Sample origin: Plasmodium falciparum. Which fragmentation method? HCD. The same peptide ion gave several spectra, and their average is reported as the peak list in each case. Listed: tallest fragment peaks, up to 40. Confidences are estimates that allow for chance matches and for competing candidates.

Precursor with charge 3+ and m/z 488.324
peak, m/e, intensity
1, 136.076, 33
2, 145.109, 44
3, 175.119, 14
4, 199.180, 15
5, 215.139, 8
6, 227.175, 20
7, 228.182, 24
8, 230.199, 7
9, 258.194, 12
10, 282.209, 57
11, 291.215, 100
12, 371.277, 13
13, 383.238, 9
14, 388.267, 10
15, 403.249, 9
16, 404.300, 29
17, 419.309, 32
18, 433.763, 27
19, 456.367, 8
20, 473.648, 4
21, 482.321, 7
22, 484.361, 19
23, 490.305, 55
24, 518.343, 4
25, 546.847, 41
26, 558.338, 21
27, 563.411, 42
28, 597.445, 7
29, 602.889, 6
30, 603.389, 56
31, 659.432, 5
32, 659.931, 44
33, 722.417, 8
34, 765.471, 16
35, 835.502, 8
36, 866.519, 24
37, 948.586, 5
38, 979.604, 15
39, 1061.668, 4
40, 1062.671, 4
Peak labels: 291.215 (y1+ +K(itraq4)) | 563.411 (y2+ +K(itraq4)) | 282.209 (y2++) | 765.471 (y4+ +SD) | 383.238 (y4++) | 866.519 (y5+ +T) | 433.763 (y5++) | 979.604 (y6+ +L) | 490.305 (y6++) | 546.847 (y7++ +I) | 603.389 (y8++ +L) | 258.194 (b1+ +(itraq4)-I) | 371.277 (b2+ +L) | 484.361 (b3+ +I) | 597.445 (b4+ +L) | 230.199 (a1+) | 456.367 (a3+) | 482.321 (parent-H2O+++) | 199.180 (int(LI-CO)) | 215.139 (int(LT)) | 227.175 (int(LI)) | 145.109 (whole tag)
Shortlist:
- (itraq4)-ILILTSDK(itraq4)K(itraq4), probability 99%
Modified residues: an iTRAQ 4-plex tag on the N-terminus, an iTRAQ 4-plex tag on K8 and an iTRAQ 4-plex tag on K9; Chemical formula: C59[13C]9H123N14[15N]3O17; Calculated monoisotopic mass: 1461.9496 Da; Residues whose order the peaks leave open: S6-D7